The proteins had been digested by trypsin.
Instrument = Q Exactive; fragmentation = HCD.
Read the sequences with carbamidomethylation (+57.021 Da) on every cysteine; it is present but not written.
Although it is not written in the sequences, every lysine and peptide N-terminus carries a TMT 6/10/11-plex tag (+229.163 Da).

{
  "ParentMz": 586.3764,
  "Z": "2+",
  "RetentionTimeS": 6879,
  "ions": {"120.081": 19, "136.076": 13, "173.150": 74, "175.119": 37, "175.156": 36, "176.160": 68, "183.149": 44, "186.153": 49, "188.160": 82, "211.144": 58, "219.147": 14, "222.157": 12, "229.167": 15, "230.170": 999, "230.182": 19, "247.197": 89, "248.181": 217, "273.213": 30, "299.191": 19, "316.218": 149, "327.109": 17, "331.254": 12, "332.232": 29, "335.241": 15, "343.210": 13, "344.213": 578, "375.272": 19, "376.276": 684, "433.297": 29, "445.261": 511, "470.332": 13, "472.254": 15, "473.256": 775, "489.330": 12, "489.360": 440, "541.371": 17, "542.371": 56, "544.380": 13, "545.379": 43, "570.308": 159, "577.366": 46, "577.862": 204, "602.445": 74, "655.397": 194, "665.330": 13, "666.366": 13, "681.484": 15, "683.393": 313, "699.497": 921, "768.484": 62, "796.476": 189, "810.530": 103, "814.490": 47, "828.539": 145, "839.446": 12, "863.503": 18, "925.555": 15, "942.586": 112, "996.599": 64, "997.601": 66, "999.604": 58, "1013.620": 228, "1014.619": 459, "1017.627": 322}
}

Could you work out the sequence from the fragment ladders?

Precursor m/z 586.3764, charge 2+, neutral mass 1170.738 Da.

y series | from C-terminus | start H2O + H+ (19.018):
y1 376.276: +357.258 = K(+229.16)
y2 489.360: +113.084 = L/I
y3 602.445: +113.085 = L/I
y4 699.497: +97.052 = P
y5 828.539: +129.042 = E
Remainder from the last y ion to MH+: 343.21 = tentatively N, or G + G, after taking off the terminal +229.16

b ladder (N-terminus first), start = proton (1.007):
b? 344.213: +343.206 = tentatively N, or G + G, after taking off the terminal +229.16
b? 473.256: +129.043 = E
b? 570.308: +97.052 = P
b? 683.393: +113.085 = L/I
b? 796.476: +113.083 = L/I
The whole peptide (MH+ - H2O) lies 357.26 above the last b ion, matching K(+229.16)

Putting the steps together: {343.206}EPLLK. This is not a full sequence. Any L could be I.

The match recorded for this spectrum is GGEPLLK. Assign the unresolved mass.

Gap 343.206 -> (+229.16)-GG (343.206)
Its calculated mass is 1170.738 Da, and the precursor gives 1170.738.

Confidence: very strong
Fragment annotation:
m/z 183.149: internal-PL-CO
m/z 211.144: internal-PL
m/z 230.170: whole tag
m/z 316.218: a2
m/z 344.213: b2
m/z 376.276: y1
m/z 445.261: a3
m/z 473.256: b3
m/z 489.360: y2
m/z 570.308: b4
m/z 577.366: precursor-H2O²⁺
m/z 577.862: precursor-NH3²⁺
m/z 602.445: y3
m/z 655.397: a5
m/z 681.484: y4-H2O
m/z 683.393: b5
m/z 699.497: y4
m/z 768.484: a6
m/z 796.476: b6
m/z 810.530: y5-H2O
m/z 828.539: y5